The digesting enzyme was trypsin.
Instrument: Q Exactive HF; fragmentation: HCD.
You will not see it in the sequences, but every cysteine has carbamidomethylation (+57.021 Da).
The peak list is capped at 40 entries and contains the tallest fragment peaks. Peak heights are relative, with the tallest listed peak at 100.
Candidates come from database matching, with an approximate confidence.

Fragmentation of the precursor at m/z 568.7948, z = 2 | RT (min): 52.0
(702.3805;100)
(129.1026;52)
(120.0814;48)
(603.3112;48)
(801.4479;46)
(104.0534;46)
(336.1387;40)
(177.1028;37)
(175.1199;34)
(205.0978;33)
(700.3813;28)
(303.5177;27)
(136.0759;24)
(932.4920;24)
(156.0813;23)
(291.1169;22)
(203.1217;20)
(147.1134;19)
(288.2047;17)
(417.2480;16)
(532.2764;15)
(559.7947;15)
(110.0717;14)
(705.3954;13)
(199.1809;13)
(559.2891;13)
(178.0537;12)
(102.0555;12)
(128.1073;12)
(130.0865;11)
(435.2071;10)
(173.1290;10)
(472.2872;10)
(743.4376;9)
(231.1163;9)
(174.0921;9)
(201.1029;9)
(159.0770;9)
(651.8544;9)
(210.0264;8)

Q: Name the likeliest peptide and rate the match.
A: GFMVVADEIR (confident)

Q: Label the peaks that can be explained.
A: 702.3805 = y6, 120.0814 = immonium F, 603.3112 = y5, 801.4479 = y7, 104.0534 = immonium M, 336.1387 = b3, 177.1028 = a2, 175.1199 = y1, 205.0978 = b2, 932.4920 = y8, 203.1217 = MV-CO internal, 288.2047 = y2, 417.2480 = y3, 532.2764 = y4, 559.7947 = parent-H2O++, 102.0555 = immonium E, 435.2071 = b4, 231.1163 = MV internal

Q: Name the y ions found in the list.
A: y1, y2, y3, y4, y5, y6, y7 and y8.

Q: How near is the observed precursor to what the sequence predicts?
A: Calculated m/z: 568.7921; error: +4.8 ppm.